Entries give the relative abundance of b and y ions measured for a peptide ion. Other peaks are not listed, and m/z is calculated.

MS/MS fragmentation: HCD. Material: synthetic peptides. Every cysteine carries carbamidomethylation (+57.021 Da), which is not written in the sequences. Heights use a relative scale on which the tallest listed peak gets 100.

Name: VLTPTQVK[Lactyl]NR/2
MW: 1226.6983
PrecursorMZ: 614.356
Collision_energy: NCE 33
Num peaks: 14
175.1190 8 y1
213.1598 40 b2
289.1619 6 y2
314.2074 8 b3
409.2299 3 y6++
457.7563 43 y7++
489.2780 17 y3
508.2802 19 y8++
588.3464 18 y4
716.4050 22 y5
817.4526 29 y6
914.5054 100 y7
1015.5531 37 y8
1128.6372 3 y9

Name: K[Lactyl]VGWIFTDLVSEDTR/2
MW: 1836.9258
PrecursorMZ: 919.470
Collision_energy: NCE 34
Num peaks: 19
175.1190 14 y1
276.1666 67 y2
300.1918 30 b2
357.2133 38 b3
391.1936 5 y3
520.2361 3 y4
543.2925 14 b4
607.2682 18 y5
656.3766 7 b5
706.3366 11 y6
819.4121 31 y14++
819.4207 31 y7
934.4476 18 y8
1035.4952 36 y9
1182.5637 100 y10
1295.6478 68 y11
1481.7271 12 y12
1538.7485 65 y13
1637.8170 6 y14

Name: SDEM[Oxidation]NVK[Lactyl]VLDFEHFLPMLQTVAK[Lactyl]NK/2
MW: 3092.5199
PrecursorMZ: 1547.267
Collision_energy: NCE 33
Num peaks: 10
147.1128 23 y1
261.1557 54 y2
461.2718 73 y3
532.3090 84 y4
593.1872 33 b5
692.2556 46 b6
732.4250 41 y6
1201.6431 100 y19++
1201.6609 100 y10
1314.7450 28 y11

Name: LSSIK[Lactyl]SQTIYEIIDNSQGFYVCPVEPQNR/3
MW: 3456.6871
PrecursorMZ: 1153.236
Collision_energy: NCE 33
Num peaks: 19
175.1190 16 y1
201.1234 5 b2
288.1554 5 b3
289.1619 5 y2
401.2395 7 b4
417.2205 5 y3
420.2221 4 y7++
514.2732 100 y4
601.3555 4 b5
643.3158 21 y5
742.3842 5 y6
816.4462 6 b7
832.4431 9 b14++
839.4370 63 y7
917.4938 2 b8
1025.5206 2 b18++
1030.5779 5 b9
1322.6838 3 b11
1465.6892 3 y12

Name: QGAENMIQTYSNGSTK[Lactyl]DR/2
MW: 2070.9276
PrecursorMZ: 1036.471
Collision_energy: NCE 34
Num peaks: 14
175.1190 34 y1
257.1244 10 b3
386.1670 5 b4
591.3097 10 y4
631.2504 6 b6
735.3632 15 y6
849.4061 19 y7
936.4381 66 y8
1099.5015 39 y9
1200.5491 76 y10
1328.6077 100 y11
1441.6918 54 y12
1572.7323 15 y13
1686.7751 12 y14